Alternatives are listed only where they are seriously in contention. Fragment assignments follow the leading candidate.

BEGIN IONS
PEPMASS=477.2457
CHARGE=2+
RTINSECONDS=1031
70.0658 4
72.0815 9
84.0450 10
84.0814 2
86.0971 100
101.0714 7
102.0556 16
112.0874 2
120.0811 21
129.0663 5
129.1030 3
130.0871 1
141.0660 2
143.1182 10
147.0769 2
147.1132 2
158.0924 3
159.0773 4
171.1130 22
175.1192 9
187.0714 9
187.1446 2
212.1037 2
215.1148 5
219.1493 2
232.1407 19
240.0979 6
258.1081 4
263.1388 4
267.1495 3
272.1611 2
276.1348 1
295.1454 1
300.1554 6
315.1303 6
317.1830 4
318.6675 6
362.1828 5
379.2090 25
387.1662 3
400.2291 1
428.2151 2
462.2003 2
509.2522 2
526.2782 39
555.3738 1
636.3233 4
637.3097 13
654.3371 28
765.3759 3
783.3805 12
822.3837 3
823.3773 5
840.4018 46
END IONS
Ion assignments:
y1 +R: 175.1192
y2 +G: 232.1407
y3 +F: 379.2090
y4 +F: 526.2782
y5 +Q: 654.3371
y6 +E: 783.3805
y7 +G: 840.4018
b2 +LG: 171.1130
b3 +E: 300.1554
b4 +Q: 428.2151
y1-17: 158.0924
y2-17: 215.1148
y3-17: 362.1828
y4-17: 509.2522
y5-17: 637.3097
y6-18: 765.3759
y7-18: 822.3837
y7-17: 823.3773
a2: 143.1182
a3: 272.1611
int(GE-28): 159.0773
int(GE): 187.0714
int(EQ-18): 240.0979
int(EQ): 258.1081
int(FF-28): 267.1495
int(QF): 276.1348
int(FF): 295.1454
int(GEQ): 315.1303
int(GEQF): 462.2003
imm(E-18): 84.0450
imm(L/I): 86.0971
imm(Q): 101.0714
imm(E): 102.0556
imm(R-17): 112.0874
imm(F): 120.0811
Possible peptides: {"LGEQFFGR": "almost certain, 99%"}
Modifications: none
Theoretical neutral mass: 952.4767 Da
Mass error: +0.2 ppm
Bond coverage: 7 of 7
Neutral mass: 952.477 Da

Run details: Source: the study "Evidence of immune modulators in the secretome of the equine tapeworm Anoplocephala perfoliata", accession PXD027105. Experimental condition: organism: Anoplocephala perfoliata; material: excretory-secretory products (culture supernatant of adult worms); medium: supplemented DMEM; time: 5 h in vitro maintenance. The protease here was trypsin. The mass spectrometer was Q Exactive HF.